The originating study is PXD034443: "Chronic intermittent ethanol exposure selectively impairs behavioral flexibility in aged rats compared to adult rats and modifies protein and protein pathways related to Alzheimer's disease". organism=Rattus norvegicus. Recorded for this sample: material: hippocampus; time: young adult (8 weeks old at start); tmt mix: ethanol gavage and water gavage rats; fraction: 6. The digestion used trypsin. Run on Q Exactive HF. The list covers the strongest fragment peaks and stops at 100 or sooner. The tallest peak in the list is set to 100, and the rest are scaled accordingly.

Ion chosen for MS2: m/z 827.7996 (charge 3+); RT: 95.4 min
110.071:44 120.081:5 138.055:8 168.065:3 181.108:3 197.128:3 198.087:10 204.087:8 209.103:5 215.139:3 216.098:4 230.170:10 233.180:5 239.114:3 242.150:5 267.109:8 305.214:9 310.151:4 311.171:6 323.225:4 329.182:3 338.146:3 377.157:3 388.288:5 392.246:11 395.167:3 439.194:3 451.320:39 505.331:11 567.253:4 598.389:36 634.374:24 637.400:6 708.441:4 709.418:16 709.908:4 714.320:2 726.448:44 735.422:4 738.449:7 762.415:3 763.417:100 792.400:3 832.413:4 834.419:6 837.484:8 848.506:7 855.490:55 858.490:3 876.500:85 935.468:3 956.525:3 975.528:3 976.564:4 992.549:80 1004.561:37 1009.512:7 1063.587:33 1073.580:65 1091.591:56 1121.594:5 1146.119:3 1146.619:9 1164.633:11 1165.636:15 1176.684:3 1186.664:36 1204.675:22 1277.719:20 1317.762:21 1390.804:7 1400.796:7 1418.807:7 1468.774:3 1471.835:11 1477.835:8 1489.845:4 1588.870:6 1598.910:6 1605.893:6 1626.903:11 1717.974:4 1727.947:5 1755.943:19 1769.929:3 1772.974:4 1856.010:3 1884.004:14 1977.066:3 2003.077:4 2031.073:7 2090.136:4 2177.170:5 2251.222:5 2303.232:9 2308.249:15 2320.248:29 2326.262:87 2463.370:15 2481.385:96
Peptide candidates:
1) (+304.21)-SIEEIQSLITAHEQFK(+304.21), probability 0.99
Molecular formula: C99[13C]14H183N23[15N]4O34
Calculated monoisotopic mass: 2480.3772 Da
Share of listed intensity explained: 81%
From protein: Actinin alpha 2 (Actn2, A0A8I6ARF4)
Species: Rattus norvegicus
Order not shown by the fragments: none
Ion assignments: immonium H at 110.071, immonium F at 120.081, int. AH-CO at 181.108, int. IT-H2O at 197.128, int. QS-H2O at 198.087, int. AH at 209.103, int. IT at 215.139, int. QS at 216.098, int. HE-CO at 239.114, int. IQ at 242.150, int. HE at 267.109, intact tag at 305.214, int. TAH at 310.151, int. IQS-H2O at 311.171, int. IQS at 329.182, int. AHE at 338.146, int. HEQ-H2O at 377.157, b1+ at 392.246, int. HEQ at 395.167, int. TAHE at 439.194, y1+ at 451.320, b2+ at 505.331, y2+ at 598.389, b3+ at 634.374, y3-H2O+ at 708.441, y3-NH3+ at 709.418, y3+ at 726.448, a4+ at 735.422, b4+ at 763.417, y4-H2O+ at 837.484, a5+ at 848.506, y4+ at 855.490, b5-H2O+ at 858.490, b5+ at 876.500, y5-NH3+ at 975.528, a6+ at 976.564, y5+ at 992.549, b6+ at 1004.561, y6+ at 1063.587, b7-H2O+ at 1073.580, b7+ at 1091.591, y7-H2O+ at 1146.619, y7+ at 1164.633, y7+ 13C at 1165.636, a8+ at 1176.684, b8-H2O+ at 1186.664, b8+ at 1204.675, y8+ at 1277.719, b9+ at 1317.762, y9+ at 1390.804, b10-H2O+ at 1400.796, b10+ at 1418.807, b11-H2O+ at 1471.835, y10+ at 1477.835, b11+ at 1489.845, y11-NH3+ at 1588.870, a12+ at 1598.910, y11+ at 1605.893, b12+ at 1626.903, a13+ at 1727.947, b13+ at 1755.943, a14+ at 1856.010, b14+ at 1884.004, y14+ at 1977.066, a15+ at 2003.077, b15+ at 2031.073, y15+ at 2090.136, prec+ at 2481.385